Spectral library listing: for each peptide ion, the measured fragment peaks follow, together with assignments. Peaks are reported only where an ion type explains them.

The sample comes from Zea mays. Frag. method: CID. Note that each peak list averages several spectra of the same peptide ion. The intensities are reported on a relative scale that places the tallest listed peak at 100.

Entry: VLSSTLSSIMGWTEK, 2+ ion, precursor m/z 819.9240
213.156  13 b2
300.185  20 b3
369.206  12 b4-H2O
377.197  26 y3
470.254  29 b5-H2O
488.264  21 b5
563.271  14 y4
583.333  21 b6-H2O
601.344  28 b6
620.293  47 y5
704.834  15 y13-H2O 2+
713.841  18 y13 2+
714.341  18 y13 2+ iso1
751.333  63 y6
757.397  16 b8-H2O
770.381  11 y14 2+
775.413  9 b8
810.906  19 precursor-H2O 2+
811.410  23 precursor-NH3 2+
864.416  31 y7
870.477  18 b9-H2O
951.448  50 y8
1038.477  100 y9
1151.559  36 y10
1252.609  18 y11
1339.643  14 y12
1426.671  26 y13
P(correct): 99%

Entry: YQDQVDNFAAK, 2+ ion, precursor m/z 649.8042
218.146  6 y2
275.098  5 b2-NH3
289.182  5 y3
292.124  31 b2
372.146  5 int QDQ
390.122  5 b3-NH3
407.150  13 b3
436.250  7 y4
535.206  10 b4
550.289  18 y5
559.255  17 y10-H2O 2+
568.261  13 y10 2+
634.272  14 b5
640.792  6 precursor-H2O 2+
641.284  18 precursor-NH3 2+
665.316  57 y6
764.384  52 y7
875.414  12 y8-NH3
892.441  32 y8
990.443  11 y9-NH3
1007.464  100 y9
1010.413  2 b8
1118.491  9 y10-NH3
1119.494  9 y10-NH3 iso1
1135.525  9 y10
P(correct): 99%